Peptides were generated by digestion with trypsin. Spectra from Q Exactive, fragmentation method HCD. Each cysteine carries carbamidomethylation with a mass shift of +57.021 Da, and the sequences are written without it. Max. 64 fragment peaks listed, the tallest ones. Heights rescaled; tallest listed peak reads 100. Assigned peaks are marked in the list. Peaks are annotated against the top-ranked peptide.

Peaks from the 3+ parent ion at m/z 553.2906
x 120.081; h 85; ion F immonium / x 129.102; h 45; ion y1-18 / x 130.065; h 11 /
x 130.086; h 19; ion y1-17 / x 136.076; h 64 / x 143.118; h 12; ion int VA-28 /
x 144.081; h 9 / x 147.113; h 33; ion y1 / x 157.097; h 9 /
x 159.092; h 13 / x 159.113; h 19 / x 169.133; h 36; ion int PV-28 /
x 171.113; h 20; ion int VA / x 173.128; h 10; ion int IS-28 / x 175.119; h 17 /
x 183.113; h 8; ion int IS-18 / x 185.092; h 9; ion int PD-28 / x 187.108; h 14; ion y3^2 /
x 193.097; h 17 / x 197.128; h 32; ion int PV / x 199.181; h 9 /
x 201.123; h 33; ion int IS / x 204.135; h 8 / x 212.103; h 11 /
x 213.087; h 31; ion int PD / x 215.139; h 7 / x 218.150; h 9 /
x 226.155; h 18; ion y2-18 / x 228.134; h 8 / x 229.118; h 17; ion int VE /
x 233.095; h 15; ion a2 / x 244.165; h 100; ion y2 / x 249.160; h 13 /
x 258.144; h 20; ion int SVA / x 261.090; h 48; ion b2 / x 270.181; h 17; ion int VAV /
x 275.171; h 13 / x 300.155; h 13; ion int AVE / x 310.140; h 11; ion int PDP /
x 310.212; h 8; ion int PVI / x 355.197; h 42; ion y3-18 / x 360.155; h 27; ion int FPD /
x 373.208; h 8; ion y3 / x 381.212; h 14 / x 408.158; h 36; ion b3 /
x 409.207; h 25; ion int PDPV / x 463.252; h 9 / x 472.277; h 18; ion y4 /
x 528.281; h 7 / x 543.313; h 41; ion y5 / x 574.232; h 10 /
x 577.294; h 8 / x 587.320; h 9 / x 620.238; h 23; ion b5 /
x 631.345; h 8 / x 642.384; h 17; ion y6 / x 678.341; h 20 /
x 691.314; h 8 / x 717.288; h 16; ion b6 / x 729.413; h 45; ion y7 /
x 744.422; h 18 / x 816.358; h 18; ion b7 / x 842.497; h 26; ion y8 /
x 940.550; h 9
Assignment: MEFPDPVISVAVEPK, 99%
Formula: C76H120N16O23S
Monoisotopic mass: 1656.8433 Da
Share of listed intensity explained: 74%
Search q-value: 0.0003
Protein: Elongation factor G (fusA, H1D2G3)
Measured neutral mass: 1656.850 Da
Stretches of unproven order: M1-E2, P4-D5